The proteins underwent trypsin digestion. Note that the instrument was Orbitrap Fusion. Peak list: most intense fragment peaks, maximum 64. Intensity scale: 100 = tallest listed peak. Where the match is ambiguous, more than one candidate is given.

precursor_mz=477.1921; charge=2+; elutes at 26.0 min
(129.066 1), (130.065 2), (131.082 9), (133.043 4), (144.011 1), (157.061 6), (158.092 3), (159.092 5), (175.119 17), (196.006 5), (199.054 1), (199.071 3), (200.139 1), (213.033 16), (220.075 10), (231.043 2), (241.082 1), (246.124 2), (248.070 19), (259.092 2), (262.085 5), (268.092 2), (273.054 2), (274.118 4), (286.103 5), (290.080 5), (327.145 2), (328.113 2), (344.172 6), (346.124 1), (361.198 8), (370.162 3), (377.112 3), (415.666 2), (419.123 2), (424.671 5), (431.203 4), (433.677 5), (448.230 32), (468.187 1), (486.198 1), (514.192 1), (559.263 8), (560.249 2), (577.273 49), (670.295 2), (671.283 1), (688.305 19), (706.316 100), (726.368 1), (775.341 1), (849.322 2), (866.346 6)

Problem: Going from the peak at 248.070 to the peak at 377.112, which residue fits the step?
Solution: The observed gap, 129.042, agrees with the residue mass of glutamate (E), 129.043.

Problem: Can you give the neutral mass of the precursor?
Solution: The calculation (m/z − 1.00728) × 2 returns 952.370 Da.

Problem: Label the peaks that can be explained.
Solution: y1 (175.119) | y2 (361.198) | y3 (448.230) | y4 (577.273) | y5 (706.316) | y6 (866.346) | y6(2+) (433.677) | b2 (248.070) | b3 (377.112) | y1-NH3 (158.092) | y2-NH3 (344.172) | y3-NH3 (431.203) | y4-H2O (559.263) | y4-NH3 (560.249) | y5-H2O (688.305) | y6-NH3 (849.322) | y6-H2O(2+) (424.671) | a2 (220.075) | parent-H2O(2+) (468.187) | int(EE-H2O) (241.082) | int(SW-CO) (246.124) | int(EE) (259.092) | int(C(cam)E-CO) (262.085) | int(SW) (274.118) | int(C(cam)E) (290.080) | int(EES-H2O) (328.113) | int(EES) (346.124) | int(C(cam)EE) (419.123) | C(cam) immonium (133.043) | W immonium (159.092)

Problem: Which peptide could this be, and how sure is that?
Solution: SC(cam)EESWR
Confidence in the match: 99%

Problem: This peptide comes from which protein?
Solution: Kinesin-like protein KIF1C (KIF1C, O43896), residues 684 to 690.

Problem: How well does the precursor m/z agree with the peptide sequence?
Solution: Expected m/z 477.1927; deviation -1.3 ppm.